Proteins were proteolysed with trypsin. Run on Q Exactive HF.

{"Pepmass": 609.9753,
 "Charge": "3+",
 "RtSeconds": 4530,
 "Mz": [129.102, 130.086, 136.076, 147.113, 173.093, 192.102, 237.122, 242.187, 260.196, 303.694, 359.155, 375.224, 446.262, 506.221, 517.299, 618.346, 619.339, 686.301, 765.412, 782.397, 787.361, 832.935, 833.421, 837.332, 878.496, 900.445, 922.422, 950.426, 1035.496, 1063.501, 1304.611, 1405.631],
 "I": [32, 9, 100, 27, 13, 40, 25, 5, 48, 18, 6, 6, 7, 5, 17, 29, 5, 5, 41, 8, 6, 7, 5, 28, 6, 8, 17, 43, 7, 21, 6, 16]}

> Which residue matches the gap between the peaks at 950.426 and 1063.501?
Observed 113.075, residue mass 113.084, matched to leucine or isoleucine (L/I).

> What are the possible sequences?
YTN(deam)DRGELIFTAADIK (90%)

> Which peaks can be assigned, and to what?
m/z 136.08: imm Y
m/z 260.20: y2
m/z 950.43: b8
m/z 765.41: y7
m/z 129.10: y1-H2O
m/z 618.35: y6
m/z 837.33: b7
m/z 147.11: y1
m/z 237.12: a2
m/z 1063.50: b9
m/z 922.42: a8
m/z 517.30: y5
m/z 173.09: internal TA
m/z 130.09: y1-NH3
m/z 782.40: y14 2+
m/z 832.94: y15 2+
m/z 446.26: y4
m/z 375.22: y3
m/z 878.50: y8
m/z 359.16: internal TAAD
m/z 242.19: y2-H2O

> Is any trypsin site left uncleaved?
Uncut after R5; total 1.

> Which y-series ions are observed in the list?
y1, y2, y3, y4, y5, y6, y7, y8, y14 and y15.

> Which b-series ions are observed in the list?
b7, b8 and b9.

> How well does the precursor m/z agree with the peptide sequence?
The expected m/z is 609.9756, making the error -0.5 ppm.